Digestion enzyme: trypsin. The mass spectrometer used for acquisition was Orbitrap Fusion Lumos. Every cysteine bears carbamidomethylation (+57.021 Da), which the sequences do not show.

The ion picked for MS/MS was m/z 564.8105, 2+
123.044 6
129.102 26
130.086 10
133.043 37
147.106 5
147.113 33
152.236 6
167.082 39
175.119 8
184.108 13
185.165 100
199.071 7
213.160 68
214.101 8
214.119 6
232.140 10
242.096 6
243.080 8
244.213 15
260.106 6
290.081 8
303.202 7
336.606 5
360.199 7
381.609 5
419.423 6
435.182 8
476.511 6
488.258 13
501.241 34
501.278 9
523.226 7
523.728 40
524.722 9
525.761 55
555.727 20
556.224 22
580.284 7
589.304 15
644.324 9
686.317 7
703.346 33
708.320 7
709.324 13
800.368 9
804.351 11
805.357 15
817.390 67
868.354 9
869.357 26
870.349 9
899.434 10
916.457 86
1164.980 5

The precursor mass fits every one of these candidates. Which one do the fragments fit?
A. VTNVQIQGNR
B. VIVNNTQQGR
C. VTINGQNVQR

B, i.e. VIVNNTQQGR. Ion types: b and y; matched: 1 for A, 9 for B and 1 for C.

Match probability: 0.99
What each peak is:
mz,ion
185.165,a2
916.457,y8
213.160,b2
817.390,y7
703.346,y6
589.304,y5
488.258,y4
899.434,y8-17
232.140,y2
800.368,y7-17
175.119,y1
686.317,y6-17
360.199,y3
214.119,VN internal